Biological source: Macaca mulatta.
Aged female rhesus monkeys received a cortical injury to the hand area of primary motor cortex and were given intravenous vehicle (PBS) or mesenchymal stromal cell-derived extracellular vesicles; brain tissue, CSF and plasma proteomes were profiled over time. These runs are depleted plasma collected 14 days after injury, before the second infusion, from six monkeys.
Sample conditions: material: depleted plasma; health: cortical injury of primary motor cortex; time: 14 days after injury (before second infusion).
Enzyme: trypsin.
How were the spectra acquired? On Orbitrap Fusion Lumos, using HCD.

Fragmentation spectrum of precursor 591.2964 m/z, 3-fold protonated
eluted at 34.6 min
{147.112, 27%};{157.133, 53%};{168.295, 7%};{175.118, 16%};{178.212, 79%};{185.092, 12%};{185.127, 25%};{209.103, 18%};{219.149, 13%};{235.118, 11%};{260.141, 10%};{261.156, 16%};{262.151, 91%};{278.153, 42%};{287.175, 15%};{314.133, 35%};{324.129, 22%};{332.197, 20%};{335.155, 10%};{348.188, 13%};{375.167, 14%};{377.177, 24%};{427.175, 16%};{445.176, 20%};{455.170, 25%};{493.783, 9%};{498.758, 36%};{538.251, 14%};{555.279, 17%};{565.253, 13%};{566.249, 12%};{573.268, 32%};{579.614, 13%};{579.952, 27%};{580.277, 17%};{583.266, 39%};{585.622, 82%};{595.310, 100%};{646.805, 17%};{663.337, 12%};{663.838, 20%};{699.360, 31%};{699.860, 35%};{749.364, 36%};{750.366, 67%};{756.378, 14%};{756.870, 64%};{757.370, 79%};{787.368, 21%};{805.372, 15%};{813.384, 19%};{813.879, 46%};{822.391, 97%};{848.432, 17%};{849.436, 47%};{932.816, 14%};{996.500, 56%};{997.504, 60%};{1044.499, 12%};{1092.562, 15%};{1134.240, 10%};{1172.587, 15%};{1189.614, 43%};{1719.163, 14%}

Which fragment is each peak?
ion	m/z
y1	147.112
y2	261.156
y3	348.188
y9	1092.562
y10	1189.614
y10++	595.310
y11++	663.838
y12++	699.360
y13++	756.870
y14++	822.391
b2	260.141
b3	375.167
b5	583.266
b14++	813.384
y10-NH3	1172.587
y14-NH3++	813.879
b5-H2O	565.253
parent-NH3+++	585.622
internal-DAH	324.129
internal-LFA	332.197
internal-MDAH	455.170
y12++ iso1	699.860
y13++ iso1	757.370

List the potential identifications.
KMDAHPPRLFAC(cam)SNK (high, 99%)